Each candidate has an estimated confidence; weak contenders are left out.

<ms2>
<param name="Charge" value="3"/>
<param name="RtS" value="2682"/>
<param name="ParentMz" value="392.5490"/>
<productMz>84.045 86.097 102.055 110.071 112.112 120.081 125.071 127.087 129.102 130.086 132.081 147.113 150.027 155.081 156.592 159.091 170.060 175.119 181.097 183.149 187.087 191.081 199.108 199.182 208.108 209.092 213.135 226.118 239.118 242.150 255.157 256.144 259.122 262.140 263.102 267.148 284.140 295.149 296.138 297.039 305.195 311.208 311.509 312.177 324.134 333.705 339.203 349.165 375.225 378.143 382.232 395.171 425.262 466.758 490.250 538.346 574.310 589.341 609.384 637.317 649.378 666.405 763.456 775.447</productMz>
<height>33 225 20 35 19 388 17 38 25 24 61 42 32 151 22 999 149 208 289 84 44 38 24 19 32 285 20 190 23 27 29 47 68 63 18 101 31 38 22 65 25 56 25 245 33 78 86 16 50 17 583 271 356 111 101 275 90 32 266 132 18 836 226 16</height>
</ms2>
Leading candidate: EPWPGALIHR 0.99
Matched intensity: 73%
Bond coverage: 7 of 9
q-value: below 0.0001
Organism: Sordaria macrospora
Explained peaks: 175.119: y1 +R; 312.177: y2 +H; 156.592: y2++; 425.262: y3 +I; 213.135: y3++; 538.346: y4 +L; 609.384: y5 +A; 305.195: y5++; 666.405: y6 +G; 333.705: y6++; 763.456: y7 +P; 382.232: y7++; 255.157: y7+++; 295.149: y2-NH3; 649.378: y6-NH3; 466.758: y8-NH3++; 209.092: b2-H2O; 395.171: b3-H2O; 102.055: a1; 199.108: a2; 127.087: internal-PG-CO; 155.081: internal-PG; 226.118: internal-PGA; 242.150: internal-GAL; 256.144: internal-PW-CO; 284.140: internal-PW; 339.203: internal-PGAL; 589.341: internal-PGALIH; 84.045: imm E-H2O; 86.097: imm L/I; 110.071: imm H; 159.091: imm W

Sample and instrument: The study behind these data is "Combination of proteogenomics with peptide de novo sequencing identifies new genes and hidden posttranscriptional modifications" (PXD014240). The specimen is from Sordaria macrospora. Recorded for this sample: strain: R19027 (wild type); genotype: wild type; genome: PRJNA391581; material: mycelium; time: 7 days; medium: BMM liquid medium; method: trypsin digestion, pH 8. Cleavage enzyme: trypsin.